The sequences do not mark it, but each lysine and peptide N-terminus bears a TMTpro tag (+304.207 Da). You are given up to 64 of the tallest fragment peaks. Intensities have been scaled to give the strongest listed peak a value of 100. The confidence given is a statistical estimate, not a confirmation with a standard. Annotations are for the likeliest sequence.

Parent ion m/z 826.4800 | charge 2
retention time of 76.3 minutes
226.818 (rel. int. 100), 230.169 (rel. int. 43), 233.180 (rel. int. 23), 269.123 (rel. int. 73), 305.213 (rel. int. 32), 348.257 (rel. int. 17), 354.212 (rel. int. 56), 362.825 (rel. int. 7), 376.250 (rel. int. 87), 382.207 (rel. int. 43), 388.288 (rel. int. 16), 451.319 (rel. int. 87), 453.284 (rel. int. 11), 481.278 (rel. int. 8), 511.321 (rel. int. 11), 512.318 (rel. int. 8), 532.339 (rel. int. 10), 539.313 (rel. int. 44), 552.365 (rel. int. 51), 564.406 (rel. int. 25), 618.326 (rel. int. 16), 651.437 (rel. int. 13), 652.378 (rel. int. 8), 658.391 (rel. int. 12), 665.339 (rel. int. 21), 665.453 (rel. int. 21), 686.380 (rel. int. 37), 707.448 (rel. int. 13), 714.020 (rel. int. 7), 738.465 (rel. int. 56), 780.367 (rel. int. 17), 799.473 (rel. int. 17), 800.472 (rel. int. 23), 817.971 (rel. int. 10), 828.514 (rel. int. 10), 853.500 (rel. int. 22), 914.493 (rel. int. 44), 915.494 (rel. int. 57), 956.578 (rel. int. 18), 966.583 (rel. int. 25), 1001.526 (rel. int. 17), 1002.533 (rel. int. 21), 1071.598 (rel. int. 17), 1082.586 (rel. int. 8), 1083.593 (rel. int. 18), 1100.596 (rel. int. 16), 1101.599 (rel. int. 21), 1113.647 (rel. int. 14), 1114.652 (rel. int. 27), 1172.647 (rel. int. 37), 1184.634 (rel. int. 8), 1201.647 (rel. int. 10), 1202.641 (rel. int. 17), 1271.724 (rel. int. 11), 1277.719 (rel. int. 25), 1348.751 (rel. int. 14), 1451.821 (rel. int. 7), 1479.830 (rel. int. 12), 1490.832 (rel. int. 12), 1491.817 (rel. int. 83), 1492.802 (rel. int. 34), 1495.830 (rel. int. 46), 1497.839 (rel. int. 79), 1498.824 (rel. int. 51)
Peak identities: 451.319: y1 +K, 552.365: y2 +T, 651.437: y3 +V, 738.465: y4 +S, 853.500: y5 +D, 966.583: y6 +L, 1113.647: y7 +F, 376.250: b1 +A, 539.313: b2 +Y, 686.380: b3 +F, 799.473: b4 +L, 914.493: b5 +D, 1001.526: b6 +S, 1100.596: b7 +V, 1201.647: b8 +T, 1082.586: b7-H2O, 348.257: a1, 511.321: a2, 658.391: a3, 817.971: prec-NH3^2, 305.213: tag ion, 1002.533: b6+i, 1101.599: b7+i
Candidate sequences:
1) AYFLDSVTK - very strong, 99%
Modified residues: only the fixed ones | Calculated mass: 1650.9478 Da | Matched intensity: 37% | Cleavages seen: 8 of 8 | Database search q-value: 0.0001 | Order not shown by the fragments: none

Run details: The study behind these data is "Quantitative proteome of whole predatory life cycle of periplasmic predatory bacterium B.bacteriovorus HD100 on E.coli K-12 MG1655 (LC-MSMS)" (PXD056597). Material from Bdellovibrio bacteriovorus HD100 was analysed. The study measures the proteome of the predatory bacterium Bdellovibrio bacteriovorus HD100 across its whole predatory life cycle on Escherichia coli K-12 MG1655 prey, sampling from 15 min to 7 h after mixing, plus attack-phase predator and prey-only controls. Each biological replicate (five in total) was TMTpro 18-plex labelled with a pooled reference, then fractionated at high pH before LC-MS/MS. The proteins had been digested by trypsin. The instrument used was Orbitrap Fusion Lumos.